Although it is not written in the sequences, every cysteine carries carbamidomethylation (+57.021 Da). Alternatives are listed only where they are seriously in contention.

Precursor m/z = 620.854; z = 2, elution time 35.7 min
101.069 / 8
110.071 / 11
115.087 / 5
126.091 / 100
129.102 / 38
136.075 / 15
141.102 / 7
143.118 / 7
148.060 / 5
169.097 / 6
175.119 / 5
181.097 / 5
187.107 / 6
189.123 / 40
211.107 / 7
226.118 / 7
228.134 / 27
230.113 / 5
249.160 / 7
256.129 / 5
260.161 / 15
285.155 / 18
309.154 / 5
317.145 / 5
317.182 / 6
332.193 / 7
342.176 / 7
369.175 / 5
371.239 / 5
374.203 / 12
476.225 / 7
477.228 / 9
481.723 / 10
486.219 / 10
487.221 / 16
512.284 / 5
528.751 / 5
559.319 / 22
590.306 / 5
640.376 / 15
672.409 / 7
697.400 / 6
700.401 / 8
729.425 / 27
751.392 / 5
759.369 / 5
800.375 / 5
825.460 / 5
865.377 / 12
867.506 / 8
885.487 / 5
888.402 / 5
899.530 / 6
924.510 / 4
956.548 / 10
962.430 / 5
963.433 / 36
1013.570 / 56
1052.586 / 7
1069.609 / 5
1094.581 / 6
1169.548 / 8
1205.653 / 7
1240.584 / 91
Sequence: NGLKNLNLNAAV (prob. 65%); else NLGKNLNLNAAV (prob. 25%)
Peak identities for the leading candidate:
189.123: y2
285.155: b3
260.161: y3
640.376: b6
374.203: y4
956.548: y9
867.506: b8
1052.586: b10
Probably mixed in: GAVNVAKGAVQGGL, charge 2, m/z 620.85; its peaks: b3 228.134, b4 342.176, b6 512.284, b8 697.400, y8 729.425, y10 899.530, y11 1013.570

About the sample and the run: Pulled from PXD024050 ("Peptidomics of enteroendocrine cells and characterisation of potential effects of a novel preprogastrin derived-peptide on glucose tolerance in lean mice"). organism=Mus musculus. Was there a digestion step? No, the peptides were measured without protease treatment. The mass spectrometer used for acquisition was Q Exactive.